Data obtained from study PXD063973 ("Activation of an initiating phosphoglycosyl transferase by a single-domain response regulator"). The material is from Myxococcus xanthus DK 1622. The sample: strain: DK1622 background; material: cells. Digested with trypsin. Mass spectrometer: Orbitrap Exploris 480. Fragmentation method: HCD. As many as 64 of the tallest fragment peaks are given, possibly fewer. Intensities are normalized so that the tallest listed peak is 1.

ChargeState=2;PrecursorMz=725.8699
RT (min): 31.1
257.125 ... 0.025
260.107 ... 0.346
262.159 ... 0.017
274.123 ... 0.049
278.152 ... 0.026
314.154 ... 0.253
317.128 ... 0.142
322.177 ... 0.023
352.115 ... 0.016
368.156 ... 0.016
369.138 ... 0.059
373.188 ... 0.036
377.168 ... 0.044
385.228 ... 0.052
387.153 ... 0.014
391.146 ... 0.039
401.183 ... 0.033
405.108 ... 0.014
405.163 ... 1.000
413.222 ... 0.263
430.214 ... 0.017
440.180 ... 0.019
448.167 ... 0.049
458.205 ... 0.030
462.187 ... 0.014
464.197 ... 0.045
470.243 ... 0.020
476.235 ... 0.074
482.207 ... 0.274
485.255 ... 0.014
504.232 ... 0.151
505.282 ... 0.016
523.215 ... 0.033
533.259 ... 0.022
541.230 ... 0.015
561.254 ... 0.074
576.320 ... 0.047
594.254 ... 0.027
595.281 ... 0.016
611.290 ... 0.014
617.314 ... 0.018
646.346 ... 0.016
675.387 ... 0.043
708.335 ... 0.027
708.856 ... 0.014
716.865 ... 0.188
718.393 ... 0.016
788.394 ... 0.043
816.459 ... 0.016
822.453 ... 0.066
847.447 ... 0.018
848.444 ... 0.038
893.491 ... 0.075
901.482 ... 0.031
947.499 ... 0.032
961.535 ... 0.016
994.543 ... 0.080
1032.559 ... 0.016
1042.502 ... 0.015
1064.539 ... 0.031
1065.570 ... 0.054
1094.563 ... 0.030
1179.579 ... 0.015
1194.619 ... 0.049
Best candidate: QQEATAFVANLMK
P(correct): 0.99
Other candidates: none
Mods: none
Chemical formula: C63H103N17O20S
Calculated mass: 1449.7286 Da
Precursor mass error: -2.3 ppm
Share of listed intensity explained: 18%
Bond coverage: 9 of 12
Observed mass: 1449.725 Da
Order not shown by the fragments: N10-L11, M12-K13
Peak assignments: [(716.865, "parent-18^2"), (994.543, "y9"), (893.491, "y8"), (822.453, "y7"), (369.138, "b3-17"), (1065.570, "y10"), (1194.619, "y11"), (576.320, "y5"), (675.387, "y6"), (278.152, "y2"), (257.125, "b2"), (440.180, "b4-17"), (505.282, "y4"), (368.156, "b3-18"), (541.230, "b5-17"), (1042.502, "b10-18")]